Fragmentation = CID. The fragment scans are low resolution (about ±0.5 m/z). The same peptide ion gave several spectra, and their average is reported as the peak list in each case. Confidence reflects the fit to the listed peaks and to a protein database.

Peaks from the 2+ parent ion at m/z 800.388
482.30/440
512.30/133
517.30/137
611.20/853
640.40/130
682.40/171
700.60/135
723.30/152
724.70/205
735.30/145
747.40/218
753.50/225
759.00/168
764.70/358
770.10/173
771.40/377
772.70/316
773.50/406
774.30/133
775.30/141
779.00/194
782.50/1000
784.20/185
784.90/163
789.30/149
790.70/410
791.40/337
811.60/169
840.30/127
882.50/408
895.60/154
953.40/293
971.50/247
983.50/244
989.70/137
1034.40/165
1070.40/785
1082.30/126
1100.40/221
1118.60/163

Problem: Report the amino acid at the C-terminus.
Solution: R, that is, arginine.

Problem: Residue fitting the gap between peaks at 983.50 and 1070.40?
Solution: Spacing 86.90 -> serine (S), residue mass 87.03.

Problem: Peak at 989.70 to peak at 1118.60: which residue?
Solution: The interval measures 128.90 and matches glutamate (E), residue mass 129.04.

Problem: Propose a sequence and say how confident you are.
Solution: VSETLSTASLEC(+57.02)FR (confidence 99%)

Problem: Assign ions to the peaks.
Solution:
| m/z | ion |
|---|---|
| 482.30 | y3 |
| 512.30 | b5-H2O |
| 611.20 | y4 |
| 771.40 | b8-H2O |
| 789.30 | b8 |
| 791.40 | precursor-H2O++ |
| 811.60 | y6 |
| 882.50 | y7 |
| 971.50 | b10-H2O |
| 983.50 | y8 |
| 989.70 | b10 |
| 1070.40 | y9 |
| 1118.60 | b11 |

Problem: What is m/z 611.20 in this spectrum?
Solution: Assignment for m/z 611.20: y4, i.e. the last 4 residues (ECFR), charge 1+.

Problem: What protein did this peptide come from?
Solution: Sister chromatid cohesion protein pds5 (pds5, Q9HFF5), residues 601 to 614.

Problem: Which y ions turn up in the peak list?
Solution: y3, y4, y6, y7, y8 and y9.

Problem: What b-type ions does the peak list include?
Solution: b8, b10 and b11.